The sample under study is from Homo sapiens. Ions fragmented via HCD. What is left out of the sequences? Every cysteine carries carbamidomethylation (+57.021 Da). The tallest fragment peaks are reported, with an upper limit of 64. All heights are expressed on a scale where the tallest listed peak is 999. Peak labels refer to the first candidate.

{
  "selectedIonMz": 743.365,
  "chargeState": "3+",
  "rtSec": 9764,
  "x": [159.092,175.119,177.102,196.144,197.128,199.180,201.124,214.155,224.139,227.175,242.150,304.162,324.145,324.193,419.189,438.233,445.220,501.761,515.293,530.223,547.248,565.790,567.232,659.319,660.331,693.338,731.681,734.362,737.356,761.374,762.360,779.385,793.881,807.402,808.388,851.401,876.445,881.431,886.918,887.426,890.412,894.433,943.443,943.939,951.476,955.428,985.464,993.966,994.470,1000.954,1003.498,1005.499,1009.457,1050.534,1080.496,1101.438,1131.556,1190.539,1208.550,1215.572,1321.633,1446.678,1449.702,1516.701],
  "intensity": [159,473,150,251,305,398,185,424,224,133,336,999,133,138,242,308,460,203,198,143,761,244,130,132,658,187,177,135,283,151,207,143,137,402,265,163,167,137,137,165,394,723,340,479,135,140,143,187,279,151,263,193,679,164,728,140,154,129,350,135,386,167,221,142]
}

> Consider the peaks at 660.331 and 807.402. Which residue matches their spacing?
The observed gap, 147.071, agrees with the residue mass of phenylalanine (F), 147.068.

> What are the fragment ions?
  159.092 immonium W
  175.119 y1
  214.155 a2
  224.139 b2-H2O
  242.150 b2
  304.162 y2
  324.145 int(WH)
  324.193 b3-NH3
  419.189 y3
  438.233 b4-H2O
  445.220 b7-H2O++
  501.761 b8-H2O++
  530.223 y4-NH3
  547.248 y4
  565.790 b9-H2O++
  567.232 int(DWHQ)
  659.319 b11-NH3++
  660.331 y5
  737.356 parent-H2O+++
  761.374 b6-H2O
  762.360 b6-NH3
  779.385 b6
  793.881 y13++
  807.402 y6
  886.918 y14++
  887.426 y14++ isotope
  890.412 b7-NH3
  894.433 y7
  985.464 y16-NH3++
  993.966 y16++
  994.470 y16++ isotope
  1003.498 b8-NH3
  1009.457 y8
  1080.496 y9
  1131.556 b9-NH3
  1190.539 y10-H2O
  1208.550 y10
  1321.633 y11
  1449.702 y12

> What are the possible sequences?
QLVDWHQLQADSFIQDER
Posterior probability: 99%

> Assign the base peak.
That's y2 at m/z 304.162, in other words the last 2 residues (ER), charge 1+.

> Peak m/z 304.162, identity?
m/z 304.162, ion y2, the last 2 residues (ER), charge 1+.

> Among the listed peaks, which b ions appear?
b2 and b6.

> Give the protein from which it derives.
Nuclear pore complex protein Nup98-Nup96 (NUP98, P52948), residues 1378 to 1395.